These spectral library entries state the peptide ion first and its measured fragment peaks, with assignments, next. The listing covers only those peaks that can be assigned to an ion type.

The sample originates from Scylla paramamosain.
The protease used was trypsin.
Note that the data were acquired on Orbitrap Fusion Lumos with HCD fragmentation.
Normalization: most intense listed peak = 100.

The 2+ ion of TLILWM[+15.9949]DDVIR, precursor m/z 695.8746
(112.087 3) <imm R-17>;(158.092 4) <y1-17>;(159.092 24) <imm W>;(175.119 33) <y1>;(187.144 100) <a2>;
(197.129 5) <b2-18>;(215.139 84) <b2>;(271.176 6) <y2-17>;(288.203 8) <y2>;(310.213 4) <b3-18>;
(328.223 15) <b3>;(387.272 23) <y3>;(502.298 28) <y4>;(600.300 2) <y5-17>;(617.326 18) <y5>;
(700.362 31) <y6-64>;(764.360 17) <y6>;(886.441 82) <y7-64>;(950.440 19) <y7>;(999.526 73) <y8-64>;
(1063.524 12) <y8>;(1112.610 35) <y9-64>;(1176.607 4) <y9>
Match confidence: near certain

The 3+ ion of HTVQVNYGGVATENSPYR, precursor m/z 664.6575
(101.071 13) <imm Q>;(102.055 33) <imm E>;(110.071 98) <imm H>;(136.076 70) <imm Y>;(158.092 15) <y1-17>;
(175.119 100) <y1>;(239.114 33) <b2>;(338.182 11) <b3>;(418.208 22) <y3-17>;(435.236 14) <y3>;
(466.241 34) <b4>;(522.267 22) <y4>;(565.309 19) <b5>;(636.310 39) <y5>;(679.351 37) <b6>;
(765.351 24) <y6>;(866.399 42) <y7>;(919.427 14) <y8-18>;(928.459 20) <a9>;(937.437 60) <y8>;
(956.461 33) <b9>;(1093.526 12) <y10>;(1150.547 16) <y11>
Match confidence: near certain

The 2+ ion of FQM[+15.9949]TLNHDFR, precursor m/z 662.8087
(101.071 3) <imm Q>;(110.071 23) <imm H>;(112.087 3) <imm R-17>;(120.081 77) <imm F>;(158.092 6) <y1-17>;
(175.119 29) <y1>;(224.114 2) <int(NH-28)>;(249.090 3) <int(M[+15.9949]T)>;(252.109 9) <int(NH)>;(253.093 7) <int(HD)>;
(259.108 11) <b2-17>;(276.102 2) <int(QM[+15.9949])>;(276.134 21) <b2>;(305.161 6) <y2-17>;(322.187 100) <y2>;
(344.662 3) <y5(2+)>;(359.171 4) <b3-64>;(365.194 2) <int(LNH)>;(367.136 6) <int(NHD)>;(420.188 2) <y3-17>;
(423.170 2) <b3>;(437.214 9) <y3>;(442.722 2) <y7-18(2+)>;(480.218 3) <int(LNHD)>;(514.206 2) <int(NHDF)>;
(557.247 4) <y4-17>;(574.273 15) <y4>;(671.289 8) <y5-17>;(688.316 27) <y5>;(784.374 3) <y6-17>;
(801.400 20) <y6>;(884.435 3) <y7-18>;(885.424 5) <y7-17>;(902.447 31) <y7>;(985.485 55) <y8-64>;
(1049.484 4) <y8>;(1113.542 2) <y9-64>
Match confidence: near certain

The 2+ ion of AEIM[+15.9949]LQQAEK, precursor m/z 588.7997
(101.071 13) <imm Q>;(102.055 31) <imm E>;(129.102 70) <y1-18>;(130.086 24) <y1-17>;(147.113 37) <y1>;
(173.092 100) <a2>;(201.087 93) <b2>;(258.145 29) <y2-18>;(276.156 14) <y2>;(314.171 21) <b3>;
(347.191 30) <y3>;(457.239 14) <y4-18>;(458.224 27) <y4-17>;(475.250 35) <y4>;(585.299 18) <y5-18>;
(586.284 33) <y5-17>;(603.310 29) <y5>;(716.393 82) <y6>;(799.431 71) <y7-64>;(863.429 45) <y7>;
(912.515 28) <y8-64>
Match confidence: near certain

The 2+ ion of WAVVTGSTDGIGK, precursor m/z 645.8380
(129.102 51) <y1-18>;(130.086 13) <y1-17>;(147.113 14) <y1>;(159.092 60) <imm W>;(186.124 10) <y2-18>;
(187.107 8) <y2-17>;(204.134 28) <y2>;(228.134 21) <int(GIG)>;(230.129 53) <a2>;(240.135 7) <int(VTG-18)>;
(258.124 100) <b2>;(258.145 8) <int(VTG)>;(317.218 8) <y3>;(357.192 24) <b3>;(374.240 29) <y4>;
(489.266 14) <y5>;(677.346 13) <y7>;(734.366 21) <y8>;(835.416 30) <y9>;(934.483 17) <y10>;
(1033.548 11) <y11>
Match confidence: near certain